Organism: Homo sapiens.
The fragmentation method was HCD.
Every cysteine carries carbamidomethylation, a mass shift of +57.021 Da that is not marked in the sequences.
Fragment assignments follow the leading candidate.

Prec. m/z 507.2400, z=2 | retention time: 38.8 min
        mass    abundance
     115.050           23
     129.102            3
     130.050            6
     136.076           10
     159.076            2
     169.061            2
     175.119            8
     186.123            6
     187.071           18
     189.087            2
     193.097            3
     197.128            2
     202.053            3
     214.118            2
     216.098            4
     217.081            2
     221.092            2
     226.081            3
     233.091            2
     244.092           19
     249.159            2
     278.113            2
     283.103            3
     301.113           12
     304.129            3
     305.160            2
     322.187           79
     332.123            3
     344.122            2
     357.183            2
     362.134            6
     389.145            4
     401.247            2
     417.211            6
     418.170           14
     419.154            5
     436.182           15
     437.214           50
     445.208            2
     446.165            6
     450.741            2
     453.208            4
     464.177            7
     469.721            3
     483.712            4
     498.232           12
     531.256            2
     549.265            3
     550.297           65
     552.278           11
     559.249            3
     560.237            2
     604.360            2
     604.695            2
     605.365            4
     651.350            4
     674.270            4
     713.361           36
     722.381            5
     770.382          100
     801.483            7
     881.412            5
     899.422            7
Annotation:
b2: 115.050
imm(Y): 136.076
int(GE-CO): 159.076
int(GE-H2O): 169.061
y1: 175.119
int(GE): 187.071
int(GY-CO): 193.097
a3: 216.098
int(GY): 221.092
b3-H2O: 226.081
b3: 244.092
b4-H2O: 283.103
b4: 301.113
y2-NH3: 305.160
y2: 322.187
y5++: 357.183
a5: 436.182
y3: 437.214
b5-H2O: 446.165
b5: 464.177
y8-H2O++: 469.721
precursor-H2O++: 498.232
y4: 550.297
b6-H2O: 559.249
y5: 713.361
y6: 770.382
y7-H2O: 881.412
y7: 899.422
Sequences that fit:
* GGEGYIDFR, probability 0.90
Modified residues: none | Chemical formula: C45H64N12O15 | Precursor error: +4.0 ppm